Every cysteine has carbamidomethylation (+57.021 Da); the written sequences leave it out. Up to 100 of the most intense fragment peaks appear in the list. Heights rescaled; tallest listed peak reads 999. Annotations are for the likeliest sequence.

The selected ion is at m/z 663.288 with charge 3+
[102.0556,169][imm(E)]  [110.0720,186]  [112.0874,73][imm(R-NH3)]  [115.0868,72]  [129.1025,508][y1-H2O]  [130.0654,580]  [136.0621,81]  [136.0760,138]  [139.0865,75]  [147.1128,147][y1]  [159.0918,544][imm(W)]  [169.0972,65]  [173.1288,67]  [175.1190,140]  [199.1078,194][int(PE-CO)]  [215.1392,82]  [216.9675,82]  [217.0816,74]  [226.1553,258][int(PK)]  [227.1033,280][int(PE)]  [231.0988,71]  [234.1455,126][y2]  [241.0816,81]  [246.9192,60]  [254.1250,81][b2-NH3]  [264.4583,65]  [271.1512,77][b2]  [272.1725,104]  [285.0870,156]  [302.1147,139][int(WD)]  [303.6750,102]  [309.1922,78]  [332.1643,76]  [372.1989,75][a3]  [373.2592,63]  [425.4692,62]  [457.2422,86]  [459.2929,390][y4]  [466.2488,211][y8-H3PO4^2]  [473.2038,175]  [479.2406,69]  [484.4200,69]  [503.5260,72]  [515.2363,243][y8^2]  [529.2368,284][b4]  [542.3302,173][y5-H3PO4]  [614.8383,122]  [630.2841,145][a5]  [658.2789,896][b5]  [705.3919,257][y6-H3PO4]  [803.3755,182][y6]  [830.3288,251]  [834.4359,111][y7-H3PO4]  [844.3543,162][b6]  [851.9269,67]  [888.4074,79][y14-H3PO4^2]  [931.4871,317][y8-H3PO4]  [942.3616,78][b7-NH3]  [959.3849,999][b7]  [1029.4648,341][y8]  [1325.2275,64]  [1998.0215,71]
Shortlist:
1. NREEEWDPEYT[Phospho]PKSK	high, 99%
Modified residues: phosphorylation on T11
Formula: C83H123N22O33P
Monoisotopic mass: 1986.8361 Da
Taxon: Homo sapiens
Residues the ladder does not order: N1-R2, P8-E9, Y10-T11, P12-K13

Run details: The sample was sourced from Homo sapiens. The sample: material: cultured cells (cell line). The experiment used Q Exactive HF as its mass spectrometer.